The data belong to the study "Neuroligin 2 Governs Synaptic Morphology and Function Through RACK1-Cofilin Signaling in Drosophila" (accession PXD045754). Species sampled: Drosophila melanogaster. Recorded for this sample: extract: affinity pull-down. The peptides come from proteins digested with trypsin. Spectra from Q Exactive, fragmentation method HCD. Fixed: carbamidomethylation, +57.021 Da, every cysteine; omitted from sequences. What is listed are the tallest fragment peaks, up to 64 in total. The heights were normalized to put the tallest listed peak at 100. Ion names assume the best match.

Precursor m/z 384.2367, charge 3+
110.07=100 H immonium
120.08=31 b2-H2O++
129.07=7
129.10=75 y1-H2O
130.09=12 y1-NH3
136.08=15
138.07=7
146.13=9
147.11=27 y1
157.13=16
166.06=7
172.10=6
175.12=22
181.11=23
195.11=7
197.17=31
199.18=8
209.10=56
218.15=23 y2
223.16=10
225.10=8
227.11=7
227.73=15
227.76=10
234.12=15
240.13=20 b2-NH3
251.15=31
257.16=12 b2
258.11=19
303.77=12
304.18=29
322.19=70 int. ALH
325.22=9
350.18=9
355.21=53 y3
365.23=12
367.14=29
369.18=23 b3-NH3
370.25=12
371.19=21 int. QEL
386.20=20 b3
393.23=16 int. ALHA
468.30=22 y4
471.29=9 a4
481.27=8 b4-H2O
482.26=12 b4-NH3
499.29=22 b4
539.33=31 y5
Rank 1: KQELIALHAK [firm]
Modifications: none | Elemental formula: C52H91N15O14 | Share of listed intensity explained: 58% | Bond coverage: 8 of 9 | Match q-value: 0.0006 | Protein match: Large ribosomal subunit protein eL19 (RpL19, P36241) | Position in protein: 181-190 | Protein's organism: Drosophila melanogaster | Neutral mass: 1149.688 Da | Order not fixed by the main ion series: K1-Q2